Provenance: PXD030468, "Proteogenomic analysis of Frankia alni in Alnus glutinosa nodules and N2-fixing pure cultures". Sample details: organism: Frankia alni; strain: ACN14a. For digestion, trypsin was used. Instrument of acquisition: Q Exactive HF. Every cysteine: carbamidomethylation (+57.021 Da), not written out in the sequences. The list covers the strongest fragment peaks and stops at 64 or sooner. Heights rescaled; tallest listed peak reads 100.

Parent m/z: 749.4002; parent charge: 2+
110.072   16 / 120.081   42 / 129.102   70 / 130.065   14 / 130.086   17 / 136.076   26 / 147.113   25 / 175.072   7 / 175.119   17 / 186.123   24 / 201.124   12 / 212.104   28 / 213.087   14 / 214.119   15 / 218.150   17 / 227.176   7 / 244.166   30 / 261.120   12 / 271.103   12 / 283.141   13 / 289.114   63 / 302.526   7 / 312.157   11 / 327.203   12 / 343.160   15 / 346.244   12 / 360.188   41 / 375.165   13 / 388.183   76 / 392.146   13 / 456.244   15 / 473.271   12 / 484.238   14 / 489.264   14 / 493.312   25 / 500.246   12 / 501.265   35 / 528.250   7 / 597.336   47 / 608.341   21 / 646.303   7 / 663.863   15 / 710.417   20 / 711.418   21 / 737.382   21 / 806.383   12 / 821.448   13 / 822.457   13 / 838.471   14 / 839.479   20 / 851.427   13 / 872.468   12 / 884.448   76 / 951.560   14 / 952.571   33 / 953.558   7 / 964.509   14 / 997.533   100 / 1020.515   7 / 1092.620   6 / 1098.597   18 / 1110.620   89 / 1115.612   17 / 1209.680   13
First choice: SSNVLLFEDFKAK (low); alternatively SSNVLIFEDFKAK (low)
The I/L forms fit the peaks equally well.
Fragment annotation (first sequence): imm(F) (120.081); y1-H2O (129.102); y1-NH3 (130.086); y1 (147.113); b2 (175.072); internal NV-CO (186.123); y2-NH3 (201.124); internal NV (214.119); y2 (218.150); internal LL (227.176); a3 (261.120); b3-H2O (271.103); b3 (289.114); internal NVL (327.203); y3 (346.244); y6-H2O++ (360.188); b4 (388.183); internal FED (392.146); a5 (473.271); b5-NH3 (484.238); y4 (493.312); b5 (501.265); y5 (608.341); y6 (737.382); y7 (884.448); y8 (997.533); y9 (1110.620); y10 (1209.680)